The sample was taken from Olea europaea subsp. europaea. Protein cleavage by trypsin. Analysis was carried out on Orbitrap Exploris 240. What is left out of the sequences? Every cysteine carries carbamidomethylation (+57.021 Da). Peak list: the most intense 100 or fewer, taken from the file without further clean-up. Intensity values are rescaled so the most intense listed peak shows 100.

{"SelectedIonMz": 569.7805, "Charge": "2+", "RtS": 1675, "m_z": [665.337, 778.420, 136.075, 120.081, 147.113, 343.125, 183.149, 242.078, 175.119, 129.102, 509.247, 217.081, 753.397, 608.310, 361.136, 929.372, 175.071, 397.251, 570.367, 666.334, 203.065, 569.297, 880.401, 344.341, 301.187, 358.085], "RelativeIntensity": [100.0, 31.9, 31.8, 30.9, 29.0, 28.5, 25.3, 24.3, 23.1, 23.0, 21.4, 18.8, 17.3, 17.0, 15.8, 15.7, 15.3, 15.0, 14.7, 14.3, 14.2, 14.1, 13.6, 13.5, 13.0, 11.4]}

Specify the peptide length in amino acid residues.
The peptide has 11 residues.

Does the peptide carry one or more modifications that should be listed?
No.

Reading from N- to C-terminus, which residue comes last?
Arginine, symbol R.

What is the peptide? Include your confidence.
DSGTIGVNYGR
Match confidence: firm

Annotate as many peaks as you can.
{"136.075": "immonium Y", "175.071": "a2", "175.119": "y1", "203.065": "b2", "242.078": "b3-H2O", "343.125": "b4-H2O", "361.136": "b4", "509.247": "y4", "608.310": "y5", "665.337": "y6", "778.420": "y7"}

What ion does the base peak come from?
m/z 665.337 is labelled y6, which refers to the last 6 residues (GVNYGR), charge 1+.

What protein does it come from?
glucan endo-1,3-beta-D-glucosidase (OLEA9_A078014, A0A8S0UNL5), residues 23 to 33.